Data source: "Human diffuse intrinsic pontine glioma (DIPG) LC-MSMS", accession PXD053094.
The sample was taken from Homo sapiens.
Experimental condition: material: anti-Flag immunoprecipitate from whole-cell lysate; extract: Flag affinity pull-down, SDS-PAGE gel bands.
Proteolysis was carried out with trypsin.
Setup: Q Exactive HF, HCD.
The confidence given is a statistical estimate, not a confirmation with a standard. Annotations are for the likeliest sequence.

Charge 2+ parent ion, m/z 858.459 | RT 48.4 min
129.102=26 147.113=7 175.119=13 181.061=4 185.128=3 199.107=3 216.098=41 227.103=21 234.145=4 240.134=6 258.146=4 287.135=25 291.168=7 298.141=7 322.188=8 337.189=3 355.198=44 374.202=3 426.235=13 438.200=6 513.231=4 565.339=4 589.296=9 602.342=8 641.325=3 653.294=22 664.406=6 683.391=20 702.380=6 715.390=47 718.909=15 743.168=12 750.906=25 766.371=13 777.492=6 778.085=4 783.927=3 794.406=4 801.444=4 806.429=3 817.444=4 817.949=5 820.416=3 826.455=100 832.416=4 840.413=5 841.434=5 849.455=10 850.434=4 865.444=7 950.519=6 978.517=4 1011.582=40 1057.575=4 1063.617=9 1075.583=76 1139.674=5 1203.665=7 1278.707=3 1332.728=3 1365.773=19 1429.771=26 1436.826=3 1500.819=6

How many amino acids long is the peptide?
Length: 16 residues.

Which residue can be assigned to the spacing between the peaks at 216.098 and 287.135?
Difference 71.037, in line with alanine (A) (residue mass 71.037).

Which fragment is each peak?
826.455  parent-CH4SO++
1075.583  y10
715.390  y13++
355.198  int PEK
216.098  b2
1011.582  y10-CH4SO
1429.771  y13
129.102  y1-H2O
287.135  b3
750.906  y14++
653.294  y6
227.103  int PE
683.391  y13-CH4SO++
1365.773  y13-CH4SO
718.909  y14-CH4SO++
766.371  y7
426.235  b8++
849.455  parent-H2O++
1063.617  b10
589.296  y6-CH4SO
602.342  y11++
298.141  int APE
291.168  y3
865.444  y8
147.113  y1
702.380  y7-CH4SO
1500.819  y14
240.134  int EK-H2O
438.200  y4
664.406  int PEKPLV
1139.674  y11-CH4SO
234.145  y2
801.444  y8-CH4SO
1057.575  y10-H2O
565.339  int PEKPL
513.231  b5
258.146  int EK
641.325  b6
806.429  y15-NH3++
337.189  int PEK-H2O
1332.728  y12
199.107  int PE-CO
374.202  y4-CH4SO
1278.707  b12

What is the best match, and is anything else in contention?
SQAPEKPLVISQM[+15.9949]GSK
Match confidence: secure

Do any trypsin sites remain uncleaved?
Zero missed sites.

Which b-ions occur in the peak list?
b2, b3, b5, b6, b8, b10 and b12.

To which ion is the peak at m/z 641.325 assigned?
The ion observed at m/z 641.325 is b6. It represents the first 6 residues (SQAPEK), charge 1+.

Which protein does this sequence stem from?
RNA exonuclease 4 (REXO4, Q9GZR2), residues 82 to 97.